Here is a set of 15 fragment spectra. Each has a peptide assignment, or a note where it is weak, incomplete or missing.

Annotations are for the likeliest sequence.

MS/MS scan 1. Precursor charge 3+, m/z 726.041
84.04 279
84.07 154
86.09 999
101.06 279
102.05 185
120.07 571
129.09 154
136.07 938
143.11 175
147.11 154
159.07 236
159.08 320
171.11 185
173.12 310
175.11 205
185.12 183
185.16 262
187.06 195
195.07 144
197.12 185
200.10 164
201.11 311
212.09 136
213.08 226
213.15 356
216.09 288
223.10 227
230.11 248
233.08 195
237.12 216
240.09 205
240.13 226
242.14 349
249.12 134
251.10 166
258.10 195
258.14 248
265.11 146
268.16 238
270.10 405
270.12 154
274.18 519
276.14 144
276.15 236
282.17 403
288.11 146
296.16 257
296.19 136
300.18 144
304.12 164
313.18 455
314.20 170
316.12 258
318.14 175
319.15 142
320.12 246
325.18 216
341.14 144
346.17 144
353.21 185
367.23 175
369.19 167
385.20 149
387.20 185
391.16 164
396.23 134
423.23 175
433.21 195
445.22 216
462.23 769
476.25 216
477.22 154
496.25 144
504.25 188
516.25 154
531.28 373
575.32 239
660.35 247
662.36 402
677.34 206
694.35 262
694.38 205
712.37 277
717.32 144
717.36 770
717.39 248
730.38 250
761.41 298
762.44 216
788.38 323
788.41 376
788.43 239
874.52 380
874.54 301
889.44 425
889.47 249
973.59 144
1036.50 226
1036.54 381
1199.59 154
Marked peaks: 717.36 (y6) | 889.44 (y8) | 531.28 (y4) | 788.38 (y7) | 1036.50 (y9) | 445.22 (y8^2) | 677.34 (y12-H2O^2) | 504.25 (b5-H2O) | 391.16 (b4-H2O) | 1199.59 (y10)
Peptide call: ASYSLLGLATYFTAGEQEVR (prob. 90%)
PTMs: none | Calculated mass: 2175.0848 Da | Species: Bacillus subtilis | Order not shown by the fragments: A1-T10, G15-E16, Q17-R20

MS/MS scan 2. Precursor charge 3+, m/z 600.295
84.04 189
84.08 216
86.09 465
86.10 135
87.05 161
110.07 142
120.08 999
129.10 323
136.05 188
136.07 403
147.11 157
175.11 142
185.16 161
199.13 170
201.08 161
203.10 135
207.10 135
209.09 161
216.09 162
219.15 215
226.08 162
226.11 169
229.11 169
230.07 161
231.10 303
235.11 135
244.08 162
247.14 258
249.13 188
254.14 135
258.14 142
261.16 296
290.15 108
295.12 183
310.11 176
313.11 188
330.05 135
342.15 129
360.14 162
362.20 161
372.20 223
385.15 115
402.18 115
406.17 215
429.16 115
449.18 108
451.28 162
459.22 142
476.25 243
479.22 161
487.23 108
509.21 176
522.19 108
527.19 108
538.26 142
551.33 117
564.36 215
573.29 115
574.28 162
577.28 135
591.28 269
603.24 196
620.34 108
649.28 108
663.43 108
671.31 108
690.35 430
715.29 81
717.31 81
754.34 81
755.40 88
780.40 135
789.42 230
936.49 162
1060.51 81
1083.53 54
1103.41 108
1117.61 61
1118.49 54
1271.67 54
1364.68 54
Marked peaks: 690.35 (y6) | 261.16 (y2) | 591.28 (y5) | 476.25 (y4) | 789.42 (y7) | 603.24 (b5) | 226.08 (b2-H2O) | 936.49 (y8) | 87.05 (a1) | 362.20 (y3) | 147.11 (y1) | 459.22 (y4-NH3) | 86.10 (immonium L/I)
Peptide call: NETEEFLFVVDNTNK (prob. 99%)
PTMs: none | Calculated mass: 1797.8421 Da | Species: Bacillus subtilis | Order not shown by the fragments: N1-E5, F6-L7

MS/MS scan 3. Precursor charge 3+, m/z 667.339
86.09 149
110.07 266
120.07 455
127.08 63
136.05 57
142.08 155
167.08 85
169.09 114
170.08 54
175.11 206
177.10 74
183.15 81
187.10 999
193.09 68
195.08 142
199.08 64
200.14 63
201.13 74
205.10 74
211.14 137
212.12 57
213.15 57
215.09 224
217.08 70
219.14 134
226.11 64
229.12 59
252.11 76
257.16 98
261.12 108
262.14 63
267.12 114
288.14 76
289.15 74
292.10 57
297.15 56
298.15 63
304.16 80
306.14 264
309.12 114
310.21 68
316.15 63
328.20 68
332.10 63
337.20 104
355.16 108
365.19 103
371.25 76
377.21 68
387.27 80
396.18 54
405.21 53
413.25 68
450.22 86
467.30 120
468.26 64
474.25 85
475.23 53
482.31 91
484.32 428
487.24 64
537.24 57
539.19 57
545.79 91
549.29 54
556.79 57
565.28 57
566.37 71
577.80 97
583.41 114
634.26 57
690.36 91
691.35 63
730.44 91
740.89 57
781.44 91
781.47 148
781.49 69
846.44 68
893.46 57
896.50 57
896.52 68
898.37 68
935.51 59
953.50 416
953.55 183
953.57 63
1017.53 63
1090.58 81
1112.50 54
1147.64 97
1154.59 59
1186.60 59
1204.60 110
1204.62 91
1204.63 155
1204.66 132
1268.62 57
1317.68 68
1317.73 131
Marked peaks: 484.32 (y4) | 953.50 (y9-CH4SO) | 467.30 (y4-NH3) | 355.16 (b4-H2O) | 257.16 (y2-NH3) | 577.80 (y10^2) | 1204.62 (y12-CH4SO) | 545.79 (y10-CH4SO^2) | 730.44 (y6) | 1090.58 (y10-CH4SO) | 387.27 (y3) | 566.37 (y5-NH3) | 846.44 (b9) | 298.15 (b3-H2O) | 316.15 (b3) | 691.35 (y13^2) | 1017.53 (y9) | 1154.59 (y10) | 893.46 (y17^2) | 740.89 (y14^2) | 1268.62 (y12)
Peptide call: DVTGFVLGGHGDDM[+15.9949]VPLVR (prob. 90%)
PTMs: oxidation on M14 | Calculated mass: 1998.9833 Da | Species: Bacillus subtilis | Order not shown by the fragments: D1-V2, G4-F5, G11-D13, M14-V15, L17-R19

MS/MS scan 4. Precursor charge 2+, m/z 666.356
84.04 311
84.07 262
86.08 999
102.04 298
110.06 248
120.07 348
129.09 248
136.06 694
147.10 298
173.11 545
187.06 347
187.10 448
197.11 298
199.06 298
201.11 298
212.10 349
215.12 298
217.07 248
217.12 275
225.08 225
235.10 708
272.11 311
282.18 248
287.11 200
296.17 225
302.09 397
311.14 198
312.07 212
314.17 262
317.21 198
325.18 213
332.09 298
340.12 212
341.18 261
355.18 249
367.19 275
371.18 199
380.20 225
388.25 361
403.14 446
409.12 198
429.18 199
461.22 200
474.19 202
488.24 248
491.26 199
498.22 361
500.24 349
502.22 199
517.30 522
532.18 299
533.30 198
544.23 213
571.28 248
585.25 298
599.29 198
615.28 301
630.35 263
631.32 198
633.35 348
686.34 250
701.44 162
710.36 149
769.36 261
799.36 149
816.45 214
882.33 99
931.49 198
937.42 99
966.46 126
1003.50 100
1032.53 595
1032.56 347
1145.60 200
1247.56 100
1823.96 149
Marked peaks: 1032.53 (y10) | 517.30 (y5) | 388.25 (y4) | 282.18 (b3-H2O) | 816.45 (y8) | 1145.60 (y11) | 931.49 (y9)
Peptide call: VSITDDAIEAAVK (prob. 90%)
PTMs: none | Calculated mass: 1330.6980 Da | Species: Bacillus subtilis | Order not shown by the fragments: V1-S2, D6-I8, A10-K13

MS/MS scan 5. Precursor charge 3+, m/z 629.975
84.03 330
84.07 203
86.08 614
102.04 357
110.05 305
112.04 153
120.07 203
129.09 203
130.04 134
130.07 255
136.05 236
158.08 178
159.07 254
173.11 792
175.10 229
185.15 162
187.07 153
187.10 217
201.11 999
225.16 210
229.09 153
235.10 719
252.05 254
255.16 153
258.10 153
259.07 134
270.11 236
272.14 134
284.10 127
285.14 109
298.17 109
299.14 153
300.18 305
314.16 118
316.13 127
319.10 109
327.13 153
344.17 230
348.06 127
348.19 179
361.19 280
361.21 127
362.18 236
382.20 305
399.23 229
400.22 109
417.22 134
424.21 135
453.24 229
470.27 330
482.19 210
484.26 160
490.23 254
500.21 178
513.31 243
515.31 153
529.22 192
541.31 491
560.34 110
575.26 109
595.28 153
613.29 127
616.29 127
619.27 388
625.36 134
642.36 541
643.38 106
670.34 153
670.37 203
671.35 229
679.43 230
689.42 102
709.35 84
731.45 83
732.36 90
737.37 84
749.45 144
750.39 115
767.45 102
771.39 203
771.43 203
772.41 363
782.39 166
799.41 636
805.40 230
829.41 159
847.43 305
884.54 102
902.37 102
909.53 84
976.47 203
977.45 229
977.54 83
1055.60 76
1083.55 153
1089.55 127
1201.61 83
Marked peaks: 799.41 (b7) | 541.31 (b5) | 619.27 (y4) | 470.27 (b4) | 382.20 (b3-NH3) | 490.23 (y3) | 513.31 (a5) | 344.17 (y2-NH3) | 399.23 (b3) | 453.24 (b4-NH3) | 771.39 (a7) | 670.34 (b6) | 1083.55 (b10) | 902.37 (y6-NH3)
Peptide call: RLEAAEELGNWEEWR (prob. 99%)
PTMs: none | Calculated mass: 1886.8911 Da | Species: Bacillus subtilis | Order not shown by the fragments: R1-E3, L8-N10, E13-R15

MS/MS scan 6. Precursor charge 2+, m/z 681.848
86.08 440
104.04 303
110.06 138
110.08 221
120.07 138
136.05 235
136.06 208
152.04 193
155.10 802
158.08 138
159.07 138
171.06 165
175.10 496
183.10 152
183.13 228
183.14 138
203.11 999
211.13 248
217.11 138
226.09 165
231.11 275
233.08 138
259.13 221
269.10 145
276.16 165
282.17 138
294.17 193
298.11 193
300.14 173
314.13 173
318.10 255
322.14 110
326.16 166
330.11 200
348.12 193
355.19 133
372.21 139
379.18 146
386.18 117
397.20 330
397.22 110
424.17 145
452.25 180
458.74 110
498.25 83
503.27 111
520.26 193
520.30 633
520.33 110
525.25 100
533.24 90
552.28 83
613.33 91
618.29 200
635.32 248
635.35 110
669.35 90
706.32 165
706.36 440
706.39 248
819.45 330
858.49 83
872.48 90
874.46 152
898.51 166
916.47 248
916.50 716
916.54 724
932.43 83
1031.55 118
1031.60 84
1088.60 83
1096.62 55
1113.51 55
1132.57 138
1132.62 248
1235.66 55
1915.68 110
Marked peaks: 916.50 (y8) | 520.30 (y4) | 706.36 (y6) | 819.45 (y7) | 635.32 (y5) | 618.29 (y5-NH3) | 1132.57 (y10) | 503.27 (y4-NH3) | 458.74 (y8^2)
Peptide call: VMTDPIADMLTR (prob. 99%)
PTMs: none | Calculated mass: 1361.6683 Da | Species: Bacillus subtilis | Order not shown by the fragments: V1-M2, T3-D4, M9-R12

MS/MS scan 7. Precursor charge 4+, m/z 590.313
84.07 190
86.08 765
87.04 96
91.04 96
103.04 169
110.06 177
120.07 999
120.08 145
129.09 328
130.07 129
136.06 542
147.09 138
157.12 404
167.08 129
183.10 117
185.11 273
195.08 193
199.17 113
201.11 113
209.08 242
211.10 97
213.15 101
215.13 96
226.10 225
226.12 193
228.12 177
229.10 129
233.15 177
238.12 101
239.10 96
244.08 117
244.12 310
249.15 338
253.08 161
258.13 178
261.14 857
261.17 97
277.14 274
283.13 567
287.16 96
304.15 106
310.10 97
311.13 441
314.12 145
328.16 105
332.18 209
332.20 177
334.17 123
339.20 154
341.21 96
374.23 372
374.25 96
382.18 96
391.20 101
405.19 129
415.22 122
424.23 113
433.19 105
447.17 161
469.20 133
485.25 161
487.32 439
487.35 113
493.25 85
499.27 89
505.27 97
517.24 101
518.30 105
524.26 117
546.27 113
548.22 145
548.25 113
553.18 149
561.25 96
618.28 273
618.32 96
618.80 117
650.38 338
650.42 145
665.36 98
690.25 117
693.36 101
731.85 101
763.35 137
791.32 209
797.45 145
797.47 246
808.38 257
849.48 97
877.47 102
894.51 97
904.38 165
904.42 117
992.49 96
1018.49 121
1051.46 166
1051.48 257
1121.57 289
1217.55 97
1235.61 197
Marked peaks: 487.32 (y4) | 650.38 (y5) | 618.28 (b11^2) | 332.20 (b3) | 120.08 (immonium F) | 797.45 (y6) | 877.47 (b8) | 731.85 (b14^2) | 1217.55 (b11-H2O) | 992.49 (b9)
Peptide call: AIFLTHGHDENIGGVFYLLNK (prob. 90%)
PTMs: none | Calculated mass: 2357.2168 Da | Species: Bacillus subtilis | Order not shown by the fragments: A1-F3, L4-H8, E10-N11, I12-G14, L18-K21

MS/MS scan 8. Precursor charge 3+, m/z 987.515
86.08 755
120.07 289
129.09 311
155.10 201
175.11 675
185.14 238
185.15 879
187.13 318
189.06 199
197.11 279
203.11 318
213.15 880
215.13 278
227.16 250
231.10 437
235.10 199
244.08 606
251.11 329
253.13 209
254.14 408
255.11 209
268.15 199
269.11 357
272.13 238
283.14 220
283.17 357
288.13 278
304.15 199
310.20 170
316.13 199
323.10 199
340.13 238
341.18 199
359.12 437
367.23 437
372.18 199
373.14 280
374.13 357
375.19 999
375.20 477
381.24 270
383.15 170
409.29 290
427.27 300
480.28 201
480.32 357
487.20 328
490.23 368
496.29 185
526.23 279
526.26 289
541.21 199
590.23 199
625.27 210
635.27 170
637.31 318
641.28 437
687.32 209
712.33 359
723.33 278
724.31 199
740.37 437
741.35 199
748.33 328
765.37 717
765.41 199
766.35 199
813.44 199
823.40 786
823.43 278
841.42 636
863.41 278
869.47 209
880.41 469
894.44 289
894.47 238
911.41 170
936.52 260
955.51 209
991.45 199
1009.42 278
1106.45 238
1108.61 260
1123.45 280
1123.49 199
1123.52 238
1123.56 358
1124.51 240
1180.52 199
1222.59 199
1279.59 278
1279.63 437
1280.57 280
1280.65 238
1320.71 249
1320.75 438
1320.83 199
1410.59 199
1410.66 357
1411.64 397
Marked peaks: 765.37 (y6) | 375.20 (y3) | 490.23 (y4) | 480.32 (b5-H2O) | 748.33 (y6-NH3) | 637.31 (y5) | 409.29 (b4-H2O) | 1123.45 (y9) | 1009.42 (y8) | 1279.59 (y11) | 1320.71 (b13-H2O) | 1106.45 (y9-NH3) | 1410.59 (y12)
Peptide call: VILTAPGKNEDVTIVMGVNEDQFDAER (prob. 60%)

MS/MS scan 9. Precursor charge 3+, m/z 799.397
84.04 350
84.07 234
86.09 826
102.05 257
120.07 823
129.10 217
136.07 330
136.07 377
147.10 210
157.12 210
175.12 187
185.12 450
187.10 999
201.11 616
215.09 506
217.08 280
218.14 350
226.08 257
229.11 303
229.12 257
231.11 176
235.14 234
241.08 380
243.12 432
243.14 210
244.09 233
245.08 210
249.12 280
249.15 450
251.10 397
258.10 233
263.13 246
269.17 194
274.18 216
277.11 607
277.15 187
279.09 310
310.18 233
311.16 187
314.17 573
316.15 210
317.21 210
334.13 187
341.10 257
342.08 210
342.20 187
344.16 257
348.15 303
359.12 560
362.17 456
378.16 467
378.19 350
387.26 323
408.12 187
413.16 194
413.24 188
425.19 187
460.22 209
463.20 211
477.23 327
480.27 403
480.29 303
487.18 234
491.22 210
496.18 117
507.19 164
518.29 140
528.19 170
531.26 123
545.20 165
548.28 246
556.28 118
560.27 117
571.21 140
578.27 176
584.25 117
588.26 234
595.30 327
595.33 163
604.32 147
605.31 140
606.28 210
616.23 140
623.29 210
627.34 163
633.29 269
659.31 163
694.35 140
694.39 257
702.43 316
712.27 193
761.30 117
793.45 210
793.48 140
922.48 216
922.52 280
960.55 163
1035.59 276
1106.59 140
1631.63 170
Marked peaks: 362.17 (b3) | 136.07 (immonium Y) | 595.30 (y5) | 480.29 (y4) | 1035.59 (y9) | 633.29 (b6) | 344.16 (b3-H2O) | 694.39 (y6) | 922.48 (y8) | 491.22 (b4) | 317.21 (y3) | 793.45 (y7) | 518.29 (y9^2) | 1106.59 (y10)
Peptide call: DVFEAAGENDEIALEVVDYVAK (prob. 90%)
PTMs: none | Calculated mass: 2395.1431 Da | Species: Bacillus subtilis | Order not shown by the fragments: D1-F3, G7-I12, V20-K22

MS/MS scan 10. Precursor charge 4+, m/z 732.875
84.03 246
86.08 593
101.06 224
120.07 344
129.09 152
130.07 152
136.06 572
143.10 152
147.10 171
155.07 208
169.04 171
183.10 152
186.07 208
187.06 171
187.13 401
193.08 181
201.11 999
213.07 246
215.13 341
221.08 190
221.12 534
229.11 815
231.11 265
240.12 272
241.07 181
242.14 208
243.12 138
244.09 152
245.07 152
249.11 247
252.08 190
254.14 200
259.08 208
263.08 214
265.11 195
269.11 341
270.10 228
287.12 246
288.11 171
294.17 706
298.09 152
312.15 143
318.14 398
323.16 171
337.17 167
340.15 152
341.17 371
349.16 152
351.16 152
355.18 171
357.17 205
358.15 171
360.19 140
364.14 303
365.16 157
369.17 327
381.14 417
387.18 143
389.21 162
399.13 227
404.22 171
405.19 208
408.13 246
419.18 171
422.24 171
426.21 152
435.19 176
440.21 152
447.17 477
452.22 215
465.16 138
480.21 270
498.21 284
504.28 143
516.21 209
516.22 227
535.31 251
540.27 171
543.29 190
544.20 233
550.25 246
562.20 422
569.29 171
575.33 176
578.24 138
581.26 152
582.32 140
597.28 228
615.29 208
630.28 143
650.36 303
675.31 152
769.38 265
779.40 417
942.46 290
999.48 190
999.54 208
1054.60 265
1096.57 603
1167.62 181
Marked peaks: 779.40 (y6) | 650.36 (y5) | 942.46 (y7) | 498.21 (b5-H2O) | 769.38 (b8-H2O) | 516.22 (b5) | 615.29 (b6) | 999.48 (y8) | 358.15 (b3) | 422.24 (y3) | 340.15 (b3-H2O)
Peptide call: VEEGTVATVGQTIITFDAPGYEDLQFK (prob. 90%)
PTMs: none | Calculated mass: 2927.4440 Da | Species: Bacillus subtilis | Order not shown by the fragments: V1-E3, G4-T5, A7-P19, D23-L24, Q25-K27

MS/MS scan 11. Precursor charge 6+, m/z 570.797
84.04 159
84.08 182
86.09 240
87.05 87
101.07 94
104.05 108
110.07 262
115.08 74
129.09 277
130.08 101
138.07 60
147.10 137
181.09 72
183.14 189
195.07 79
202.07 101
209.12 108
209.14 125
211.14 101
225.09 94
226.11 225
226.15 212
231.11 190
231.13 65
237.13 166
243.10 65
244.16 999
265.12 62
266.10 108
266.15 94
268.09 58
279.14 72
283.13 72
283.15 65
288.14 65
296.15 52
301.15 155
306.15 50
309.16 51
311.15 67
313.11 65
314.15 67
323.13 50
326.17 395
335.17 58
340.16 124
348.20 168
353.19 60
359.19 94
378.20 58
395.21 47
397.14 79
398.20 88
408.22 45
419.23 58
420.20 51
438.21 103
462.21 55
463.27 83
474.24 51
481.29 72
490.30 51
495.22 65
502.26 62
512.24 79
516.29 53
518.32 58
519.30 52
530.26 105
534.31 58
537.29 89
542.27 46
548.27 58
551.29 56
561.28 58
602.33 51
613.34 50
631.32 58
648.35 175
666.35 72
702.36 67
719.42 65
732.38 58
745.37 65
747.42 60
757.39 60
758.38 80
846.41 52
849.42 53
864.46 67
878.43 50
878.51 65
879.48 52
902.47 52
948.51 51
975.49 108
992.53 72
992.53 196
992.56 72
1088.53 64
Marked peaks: 992.53 (b9) | 975.49 (b9-NH3) | 359.19 (y3) | 463.27 (b4-H2O) | 481.29 (b4) | 666.35 (b13^2) | 757.39 (b15-H2O^2) | 353.19 (b3) | 878.43 (b17-H2O^2)
Peptide call: KHSKPTQANPQGGISNQEAPIHVSNVMPLDPK (prob. 60%)

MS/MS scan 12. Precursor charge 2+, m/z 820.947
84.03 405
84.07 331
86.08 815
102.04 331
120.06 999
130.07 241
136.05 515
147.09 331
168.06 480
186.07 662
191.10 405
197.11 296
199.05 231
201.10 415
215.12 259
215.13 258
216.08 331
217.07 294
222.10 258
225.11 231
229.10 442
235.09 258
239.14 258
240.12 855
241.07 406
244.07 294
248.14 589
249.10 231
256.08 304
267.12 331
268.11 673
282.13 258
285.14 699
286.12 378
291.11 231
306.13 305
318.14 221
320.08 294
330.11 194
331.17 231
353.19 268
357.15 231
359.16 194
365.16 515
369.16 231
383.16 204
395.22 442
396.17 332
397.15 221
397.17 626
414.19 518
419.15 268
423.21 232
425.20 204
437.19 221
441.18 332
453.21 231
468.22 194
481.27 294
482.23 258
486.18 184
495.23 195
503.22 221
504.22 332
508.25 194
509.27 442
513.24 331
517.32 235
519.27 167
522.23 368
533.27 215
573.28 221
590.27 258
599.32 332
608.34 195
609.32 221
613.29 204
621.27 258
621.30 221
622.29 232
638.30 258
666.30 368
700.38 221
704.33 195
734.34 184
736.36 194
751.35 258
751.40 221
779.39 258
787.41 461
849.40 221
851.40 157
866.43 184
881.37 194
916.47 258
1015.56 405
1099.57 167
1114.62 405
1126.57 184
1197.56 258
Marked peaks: 397.17 (b4-NH3) | 414.19 (b4) | 787.41 (y7) | 395.22 (y3) | 509.27 (b5-H2O) | 599.32 (y5) | 609.32 (b6-NH3) | 608.34 (b6-H2O) | 508.25 (y9^2) | 1099.57 (b11)
Peptide call: QGVEIVVESTGFFTK (prob. 90%)
PTMs: none | Calculated mass: 1639.8457 Da | Species: Bacillus subtilis | Order not shown by the fragments: Q1-E4, I5-V6, V7-E8, S9-T10, F13-K15

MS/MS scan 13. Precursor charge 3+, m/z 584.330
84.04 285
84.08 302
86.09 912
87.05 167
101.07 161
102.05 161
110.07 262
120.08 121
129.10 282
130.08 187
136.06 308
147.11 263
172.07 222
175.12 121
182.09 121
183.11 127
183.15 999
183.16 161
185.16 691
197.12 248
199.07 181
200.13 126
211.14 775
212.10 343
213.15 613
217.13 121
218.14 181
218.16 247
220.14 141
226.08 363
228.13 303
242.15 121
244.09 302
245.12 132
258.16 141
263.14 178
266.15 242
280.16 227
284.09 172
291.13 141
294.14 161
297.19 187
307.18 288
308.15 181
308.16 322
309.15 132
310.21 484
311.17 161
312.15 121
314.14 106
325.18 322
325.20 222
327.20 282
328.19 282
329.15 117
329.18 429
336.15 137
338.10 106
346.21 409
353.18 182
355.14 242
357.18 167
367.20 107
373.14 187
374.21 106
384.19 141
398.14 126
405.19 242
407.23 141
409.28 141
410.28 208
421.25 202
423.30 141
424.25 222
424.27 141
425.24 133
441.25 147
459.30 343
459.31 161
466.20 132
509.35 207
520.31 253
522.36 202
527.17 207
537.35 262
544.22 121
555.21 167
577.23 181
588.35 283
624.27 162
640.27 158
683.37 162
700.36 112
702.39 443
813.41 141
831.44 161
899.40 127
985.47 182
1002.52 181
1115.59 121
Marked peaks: 86.09 (immonium L/I) | 702.39 (y6) | 329.18 (y3-NH3) | 346.21 (y3) | 459.30 (y4) | 327.20 (b3) | 537.35 (b5) | 520.31 (b5-NH3) | 424.25 (b4) | 509.35 (a5) | 985.47 (y9-NH3) | 101.07 (y2-NH3^2) | 831.44 (y7) | 407.23 (b4-NH3) | 813.41 (y7-H2O) | 1115.59 (y10)
Peptide call: VLNPIVIGNENEIQAK (prob. 90%)
PTMs: none | Calculated mass: 1749.9625 Da | Species: Bacillus subtilis | Order not shown by the fragments: V1-N3, I7-N9, N11-E12, Q14-K16

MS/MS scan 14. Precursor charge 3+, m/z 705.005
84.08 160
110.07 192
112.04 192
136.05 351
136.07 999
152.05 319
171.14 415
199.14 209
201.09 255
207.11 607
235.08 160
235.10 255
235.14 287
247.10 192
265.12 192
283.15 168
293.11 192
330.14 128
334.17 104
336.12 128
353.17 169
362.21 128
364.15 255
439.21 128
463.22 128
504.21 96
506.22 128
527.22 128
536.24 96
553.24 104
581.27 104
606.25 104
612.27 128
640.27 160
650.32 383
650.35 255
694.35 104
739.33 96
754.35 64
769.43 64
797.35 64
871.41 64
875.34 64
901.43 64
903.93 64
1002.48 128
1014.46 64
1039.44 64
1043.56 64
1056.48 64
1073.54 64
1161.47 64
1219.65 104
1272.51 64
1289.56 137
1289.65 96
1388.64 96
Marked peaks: 650.32 (y5) | 199.14 (b2) | 110.07 (immonium H) | 1289.56 (y11) | 362.21 (b3) | 439.21 (y3) | 1002.48 (y8) | 536.24 (y4-NH3) | 1388.64 (y12) | 1056.48 (y9-NH3) | 901.43 (y7)
Peptide call: VVYAEYVSEATNHPNYEK (prob. 90%)
PTMs: none | Calculated mass: 2111.9800 Da | Order not shown by the fragments: A4-Y6, S8-A10, N12-H13, P14-N15, Y16-K18

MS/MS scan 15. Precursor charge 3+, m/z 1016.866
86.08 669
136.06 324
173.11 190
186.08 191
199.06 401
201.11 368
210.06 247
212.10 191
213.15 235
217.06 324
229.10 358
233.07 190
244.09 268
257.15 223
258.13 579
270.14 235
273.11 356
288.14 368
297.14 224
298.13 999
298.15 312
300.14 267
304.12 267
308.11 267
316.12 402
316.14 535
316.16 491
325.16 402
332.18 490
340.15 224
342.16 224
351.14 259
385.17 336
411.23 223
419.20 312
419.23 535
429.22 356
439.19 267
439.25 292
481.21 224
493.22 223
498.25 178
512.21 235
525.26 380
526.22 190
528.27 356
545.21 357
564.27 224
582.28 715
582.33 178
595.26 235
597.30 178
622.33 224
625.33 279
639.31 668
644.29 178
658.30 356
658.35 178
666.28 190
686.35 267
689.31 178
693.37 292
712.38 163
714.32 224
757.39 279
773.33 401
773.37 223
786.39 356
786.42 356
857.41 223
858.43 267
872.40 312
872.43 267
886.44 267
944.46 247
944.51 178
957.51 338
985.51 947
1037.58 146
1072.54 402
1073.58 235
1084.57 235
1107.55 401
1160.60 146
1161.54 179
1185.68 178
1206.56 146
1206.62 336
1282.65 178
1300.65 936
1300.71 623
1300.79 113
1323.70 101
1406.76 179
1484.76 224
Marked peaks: 1300.65 (b12) | 582.28 (y5) | 639.31 (y6) | 419.23 (y4) | 316.16 (b3) | 1072.54 (b10) | 201.11 (y4-H2O^2) | 429.22 (y8^2) | 786.39 (y7) | 957.51 (b9) | 625.33 (b6-H2O) | 886.44 (b8) | 944.46 (y9) | 564.27 (y5-H2O) | 1484.76 (b14) | 411.23 (b4-H2O) | 857.41 (y8) | 1282.65 (b12-H2O) | 1206.56 (y11)
Peptide call: DTVLVDKDADLDLAASSIVYSAFGYSGQK (prob. 90%)
PTMs: none | Calculated mass: 3047.4975 Da | Species: Bacillus subtilis | Order not shown by the fragments: D1-V3, L4-D8, L11-D12, L13-A14, A15-I18, V19-Y20, S26-K29

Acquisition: The sample material stems from Bacillus subtilis. Proteins were digested with trypsin. The data come from TripleTOF 5600.